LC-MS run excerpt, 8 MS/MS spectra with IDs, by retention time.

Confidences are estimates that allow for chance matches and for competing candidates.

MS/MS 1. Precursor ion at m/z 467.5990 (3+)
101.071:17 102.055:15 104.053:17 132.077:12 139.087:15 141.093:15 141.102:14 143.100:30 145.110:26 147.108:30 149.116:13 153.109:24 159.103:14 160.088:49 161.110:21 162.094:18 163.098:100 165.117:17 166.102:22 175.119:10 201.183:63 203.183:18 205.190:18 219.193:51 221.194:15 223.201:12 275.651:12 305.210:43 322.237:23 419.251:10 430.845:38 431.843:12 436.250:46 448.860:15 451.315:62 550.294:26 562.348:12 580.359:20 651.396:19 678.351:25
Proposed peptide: (+304.21)-MNQAAEK(+304.21) selected as M+1 (prob. 0.99)
Modifications: an iTRAQ 8-plex tag on the N-terminus and an iTRAQ 8-plex tag on K7; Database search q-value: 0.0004
Fragment matches: immonium Q 101.07, immonium E 102.06, immonium M 104.05, intact tag 305.21, b1 436.25, y1 451.32, b2 550.29, y2-H2O 562.35, y2 580.36, y3 651.40, b3 678.35

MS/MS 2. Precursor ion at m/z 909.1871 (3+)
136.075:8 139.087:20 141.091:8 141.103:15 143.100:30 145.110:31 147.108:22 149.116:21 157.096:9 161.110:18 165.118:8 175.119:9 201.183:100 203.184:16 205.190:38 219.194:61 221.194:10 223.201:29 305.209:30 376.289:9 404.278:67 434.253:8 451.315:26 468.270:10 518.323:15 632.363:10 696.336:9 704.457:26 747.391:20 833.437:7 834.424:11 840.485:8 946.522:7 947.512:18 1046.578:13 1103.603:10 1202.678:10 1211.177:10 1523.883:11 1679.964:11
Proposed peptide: (+304.21)-VNNN(+0.98)SLVGVGYTQTLRPGVK(+304.21) (prob. 0.98)
Modifications: an iTRAQ 8-plex tag on the N-terminus, deamidation on N4 and an iTRAQ 8-plex tag on K20; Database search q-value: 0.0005
Fragment matches: immonium Y 136.08, intact tag 305.21, a1 376.29, b1 404.28, y1 451.32, b2 518.32, b3 632.36, y4 704.46, b4 747.39, b5 834.42, y13(2+) 840.49, b6 947.51, b7 1046.58, b8 1103.60, b9 1202.68, y11 1523.88, y13 1679.96

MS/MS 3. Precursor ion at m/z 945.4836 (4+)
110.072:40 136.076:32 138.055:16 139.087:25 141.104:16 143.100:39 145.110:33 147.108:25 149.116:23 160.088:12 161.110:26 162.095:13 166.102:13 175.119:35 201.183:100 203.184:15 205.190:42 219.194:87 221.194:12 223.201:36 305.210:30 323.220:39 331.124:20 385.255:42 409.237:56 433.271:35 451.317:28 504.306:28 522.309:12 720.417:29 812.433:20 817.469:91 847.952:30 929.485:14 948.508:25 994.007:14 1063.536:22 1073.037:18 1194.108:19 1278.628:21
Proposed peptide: (+304.21)-QAPMK(+304.21)ESQDAYESALEISQDMPPTHPIR selected as M+1 (prob. 0.99)
Modifications: an iTRAQ 8-plex tag on the N-terminus and an iTRAQ 8-plex tag on K5; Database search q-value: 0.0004
Fragment matches: immonium H 110.07, immonium Y 136.08, y1 175.12, intact tag 305.21, internal SQD 331.12, y3 385.26, y7(2+) 409.24, b1 433.27, b2 504.31, y4 522.31, y6 720.42, b9(2+) 812.43, y7 817.47, b10(2+) 847.95, b11(2+) 929.49, y8 948.51, b12(2+) 994.01, y9 1063.54, b14(2+) 1073.04, b16(2+) 1194.11, y11 1278.63

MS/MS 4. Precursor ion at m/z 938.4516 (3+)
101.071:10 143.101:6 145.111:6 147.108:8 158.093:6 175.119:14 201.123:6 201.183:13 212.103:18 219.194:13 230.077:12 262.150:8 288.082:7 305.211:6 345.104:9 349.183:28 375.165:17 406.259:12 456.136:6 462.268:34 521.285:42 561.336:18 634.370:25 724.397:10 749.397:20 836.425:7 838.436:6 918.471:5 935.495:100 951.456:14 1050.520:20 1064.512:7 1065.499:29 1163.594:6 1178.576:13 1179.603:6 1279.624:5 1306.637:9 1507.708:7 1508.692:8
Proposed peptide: (+304.21)-TDLN(+0.98)SDNLQGGDDLDPNYVLSSR (prob. 0.99)
Modifications: an iTRAQ 8-plex tag on the N-terminus and deamidation on N4; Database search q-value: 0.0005
Fragment matches: immonium Q 101.07, y1-NH3 158.09, y1 175.12, internal LS 201.12, internal PN 212.10, internal DN 230.08, y2 262.15, internal GDD 288.08, intact tag 305.21, internal GGDD 345.10, y3 349.18, internal PNY 375.17, b1 406.26, y4 462.27, b2 521.29, y5 561.34, b3 634.37, y6 724.40, b4 749.40, b5 836.43, y7 838.44, y8-NH3 918.47, y8 935.50, b6 951.46, y9 1050.52, b7 1065.50, y10 1163.59, b8 1178.58, b9 1306.64, y14 1507.71

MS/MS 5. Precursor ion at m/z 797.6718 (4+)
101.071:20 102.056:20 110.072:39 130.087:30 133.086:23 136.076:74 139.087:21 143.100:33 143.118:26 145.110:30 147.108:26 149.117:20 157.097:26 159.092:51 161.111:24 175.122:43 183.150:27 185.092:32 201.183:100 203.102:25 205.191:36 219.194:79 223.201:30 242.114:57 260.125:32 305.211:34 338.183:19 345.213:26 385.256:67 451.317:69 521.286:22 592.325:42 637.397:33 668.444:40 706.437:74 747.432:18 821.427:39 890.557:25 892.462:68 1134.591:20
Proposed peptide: (+304.21)-SEATQALELSEDDYK(+304.21)DDGLIPLR selected as M+1 (prob. 0.90)
Modifications: an iTRAQ 8-plex tag on the N-terminus and an iTRAQ 8-plex tag on K15; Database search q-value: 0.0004
Fragment matches: immonium Q 101.07, immonium E 102.06, immonium Y 136.08, y1 175.12, intact tag 305.21, y3 385.26, b2 521.29, b3 592.33, y6 668.44, y10(2+) 747.43, b5 821.43, b6 892.46, b8 1134.59

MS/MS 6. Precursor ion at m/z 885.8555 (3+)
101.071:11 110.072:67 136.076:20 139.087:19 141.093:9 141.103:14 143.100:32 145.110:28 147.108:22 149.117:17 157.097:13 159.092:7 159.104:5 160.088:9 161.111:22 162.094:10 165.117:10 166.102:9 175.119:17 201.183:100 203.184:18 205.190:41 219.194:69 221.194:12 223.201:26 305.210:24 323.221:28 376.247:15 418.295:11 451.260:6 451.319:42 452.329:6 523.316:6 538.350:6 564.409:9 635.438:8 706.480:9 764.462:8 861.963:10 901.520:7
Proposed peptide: (+304.21)-AFLQHILSQHQDLLAAIK(+304.21) selected as M+1 (prob. 0.98)
Modifications: an iTRAQ 8-plex tag on the N-terminus and an iTRAQ 8-plex tag on K18; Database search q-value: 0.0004
Fragment matches: immonium Q 101.07, immonium H 110.07, intact tag 305.21, b1 376.25, b5(2+) 451.26, y1 451.32, b2 523.32, y2 564.41, y3 635.44, y4 706.48, b4 764.46, b12(2+) 861.96, b5 901.52

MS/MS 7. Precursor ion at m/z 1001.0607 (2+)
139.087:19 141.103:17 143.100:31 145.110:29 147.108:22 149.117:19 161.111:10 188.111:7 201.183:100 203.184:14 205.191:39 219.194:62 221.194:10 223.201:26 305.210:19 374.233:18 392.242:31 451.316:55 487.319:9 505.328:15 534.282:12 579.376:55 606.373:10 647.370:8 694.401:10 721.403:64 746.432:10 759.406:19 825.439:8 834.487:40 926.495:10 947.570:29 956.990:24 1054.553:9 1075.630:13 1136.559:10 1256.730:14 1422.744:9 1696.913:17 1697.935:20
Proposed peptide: (+304.21)-SLTDLIQTMN(+0.98)GAK(+304.21) (prob. 0.99)
Modifications: an iTRAQ 8-plex tag on the N-terminus, deamidation on N10 and an iTRAQ 8-plex tag on K13; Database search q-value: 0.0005
Fragment matches: intact tag 305.21, b1 392.24, y1 451.32, b2-H2O 487.32, b2 505.33, y3 579.38, b3 606.37, y4 694.40, b4 721.40, y5 825.44, b5 834.49, y6 926.50, b6 947.57, y7 1054.55, b7 1075.63, b10 1422.74

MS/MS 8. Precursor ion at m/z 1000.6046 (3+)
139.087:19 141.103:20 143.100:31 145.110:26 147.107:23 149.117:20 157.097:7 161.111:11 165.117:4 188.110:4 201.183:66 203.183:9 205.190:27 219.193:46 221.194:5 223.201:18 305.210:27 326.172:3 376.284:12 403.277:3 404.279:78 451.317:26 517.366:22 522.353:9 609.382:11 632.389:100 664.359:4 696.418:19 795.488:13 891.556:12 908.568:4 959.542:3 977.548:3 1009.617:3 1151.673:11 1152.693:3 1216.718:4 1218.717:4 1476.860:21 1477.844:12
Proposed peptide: (+304.21)-VIDPFTIK(+304.21)PLDAATIVSSAK(+304.21) selected as M+1 (prob. 0.99)
Modifications: an iTRAQ 8-plex tag on the N-terminus, an iTRAQ 8-plex tag on K8 and an iTRAQ 8-plex tag on K20; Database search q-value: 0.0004
Fragment matches: intact tag 305.21, internal IDP 326.17, a1 376.28, b1 404.28, y1 451.32, b2 517.37, y2 522.35, y3 609.38, b3 632.39, y4 696.42, y5 795.49, y6-NH3 891.56, y6 908.57, b6-H2O 959.54, b6 977.55, y7 1009.62, y9 1151.67, y12 1476.86

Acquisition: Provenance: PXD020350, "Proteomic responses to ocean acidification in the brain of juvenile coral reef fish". The sample derives from Acanthochromis polyacanthus. Digestion: trypsin. Spectra were acquired on Q Exactive HF.